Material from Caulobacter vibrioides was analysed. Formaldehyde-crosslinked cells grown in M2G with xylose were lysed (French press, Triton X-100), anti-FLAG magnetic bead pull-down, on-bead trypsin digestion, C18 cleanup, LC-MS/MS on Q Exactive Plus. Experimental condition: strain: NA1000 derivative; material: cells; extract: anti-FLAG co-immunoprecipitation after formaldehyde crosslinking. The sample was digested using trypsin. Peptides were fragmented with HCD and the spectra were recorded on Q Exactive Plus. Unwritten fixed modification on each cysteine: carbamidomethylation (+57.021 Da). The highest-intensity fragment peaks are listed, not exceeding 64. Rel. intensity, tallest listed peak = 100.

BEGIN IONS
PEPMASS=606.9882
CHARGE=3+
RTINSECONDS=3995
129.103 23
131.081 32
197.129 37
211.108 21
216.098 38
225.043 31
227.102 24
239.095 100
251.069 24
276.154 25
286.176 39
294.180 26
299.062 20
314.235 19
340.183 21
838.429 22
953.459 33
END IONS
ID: SAGLPELVVDSAAAYVEK, 60%
Explained peaks:
* 129.103 = y1-H2O
* 131.081 = a2
* 216.098 = b3
* 276.154 = y2
* 838.429 = y8
* 953.459 = y9